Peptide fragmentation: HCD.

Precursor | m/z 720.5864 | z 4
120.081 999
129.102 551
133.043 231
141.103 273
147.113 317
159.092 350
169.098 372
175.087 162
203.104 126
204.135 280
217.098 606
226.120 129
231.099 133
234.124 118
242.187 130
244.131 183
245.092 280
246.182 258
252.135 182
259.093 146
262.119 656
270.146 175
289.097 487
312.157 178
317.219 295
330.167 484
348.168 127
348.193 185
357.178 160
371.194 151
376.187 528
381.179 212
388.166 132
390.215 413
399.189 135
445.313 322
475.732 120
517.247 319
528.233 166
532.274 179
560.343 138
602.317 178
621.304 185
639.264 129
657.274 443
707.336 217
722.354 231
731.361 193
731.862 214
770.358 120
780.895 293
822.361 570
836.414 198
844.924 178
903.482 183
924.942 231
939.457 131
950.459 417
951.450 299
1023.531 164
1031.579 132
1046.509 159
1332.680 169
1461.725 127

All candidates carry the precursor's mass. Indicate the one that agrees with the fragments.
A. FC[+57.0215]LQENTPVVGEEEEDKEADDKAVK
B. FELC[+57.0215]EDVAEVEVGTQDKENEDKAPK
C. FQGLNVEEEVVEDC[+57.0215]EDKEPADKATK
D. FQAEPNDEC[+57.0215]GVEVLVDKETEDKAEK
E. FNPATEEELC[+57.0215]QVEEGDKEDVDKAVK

Choose E, FNPATEEELC[+57.0215]QVEEGDKEDVDKAVK. Series b and y, matched ions: 5 for A, 1 for B, 1 for C, 1 for D and 15 for E.

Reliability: high
Assignments:
| m/z | ion |
|---|---|
| 120.081 | imm F |
| 262.119 | b2 |
| 129.102 | y1-H2O |
| 657.274 | internal PATEEE |
| 445.313 | y4 |
| 147.113 | y1 |
| 317.219 | y3 |
| 780.895 | y14++ |
| 245.092 | b2-NH3 |
| 246.182 | y2 |
| 924.942 | y16++ |
| 133.043 | imm C(cam) |
| 722.354 | y13-H2O++ |
| 731.862 | y13++ 13C |
| 836.414 | y15-NH3++ |
| 731.361 | y13++ |
| 903.482 | y8 |
| 252.135 | internal PAT-H2O |
| 602.317 | y11++ |
| 844.924 | y15++ |
| 270.146 | internal PAT |
| 1332.680 | y12 |
| 528.233 | internal PATEE |
| 357.178 | internal QVE |
| 560.343 | y5 |
| 399.189 | internal PATE |
| 1031.579 | y9 |
| 388.166 | internal C[+57.0215]QV |
| 1461.725 | y13 |
| 234.124 | a2 |